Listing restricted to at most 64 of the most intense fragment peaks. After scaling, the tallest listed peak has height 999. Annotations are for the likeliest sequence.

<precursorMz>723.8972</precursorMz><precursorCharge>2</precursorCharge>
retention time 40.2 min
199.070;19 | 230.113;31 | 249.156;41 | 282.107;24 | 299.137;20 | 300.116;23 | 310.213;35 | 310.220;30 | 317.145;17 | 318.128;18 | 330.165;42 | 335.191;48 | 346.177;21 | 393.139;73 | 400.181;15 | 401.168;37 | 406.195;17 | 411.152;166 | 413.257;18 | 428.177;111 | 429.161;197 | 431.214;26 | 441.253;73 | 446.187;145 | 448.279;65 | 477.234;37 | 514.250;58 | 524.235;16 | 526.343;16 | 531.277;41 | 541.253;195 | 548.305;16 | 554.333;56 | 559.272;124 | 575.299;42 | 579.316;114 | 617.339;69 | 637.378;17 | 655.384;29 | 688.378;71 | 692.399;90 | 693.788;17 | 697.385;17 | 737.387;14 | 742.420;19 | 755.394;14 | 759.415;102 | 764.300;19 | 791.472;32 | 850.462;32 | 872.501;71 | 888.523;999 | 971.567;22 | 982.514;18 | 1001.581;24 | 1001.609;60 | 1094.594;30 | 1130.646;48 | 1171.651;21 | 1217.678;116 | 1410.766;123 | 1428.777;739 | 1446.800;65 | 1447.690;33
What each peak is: 335.191 = y3+ +TSK; 448.279 = y4+ +L; 579.316 = y5+ +M; 692.399 = y6+ +I; 791.472 = y7+ +V; 888.523 = y8+ +P; 1001.609 = y9+ +I; 1130.646 = y10+ +E; 1217.678 = y11+ +S; 230.113 = b2+ +QT; 317.145 = b3+ +S; 446.187 = b4+ +E; 559.272 = b5+ +I; 755.394 = b7+ +PV; 299.137 = b3-H2O+; 300.116 = b3-NH3+; 428.177 = b4-H2O+; 429.161 = b4-NH3+; 541.253 = b5-H2O+; 737.387 = b7-H2O+; 850.462 = b8-H2O+; 1094.594 = b10-H2O+; 531.277 = a5+; 310.213 = IPV internal; 318.128 = TSE internal; 330.165 = SEI internal; 346.177 = MLT internal; 431.214 = TSEI internal; 441.253 = PVIM internal; 554.333 = PVIML internal; 655.384 = PVIMLT internal
Top hit: QTSEIPVIMLTSK
Estimated confidence: high
Formula: C63H111N15O21S; Error: -0.1 ppm; Bonds covered: 9 of 12; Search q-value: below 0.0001; Species: Caulobacter vibrioides; Neutral mass: 1445.780 Da
Probable co-eluting peptide: YIEAVIAAPTPFR/2 at m/z 724.40, with 406.195 = b3+; 477.234 = b4+; 617.339 = y5+; 688.378 = y6+; 759.415 = y7+; 872.501 = y8+; 971.567 = y9+; 1171.651 = y11+

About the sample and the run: The sample originates from Caulobacter vibrioides NA1000. Experimental condition: strain: NA1000; material: whole cells. The protease here was trypsin. Measurements were performed with timsTOF Pro as the instrument.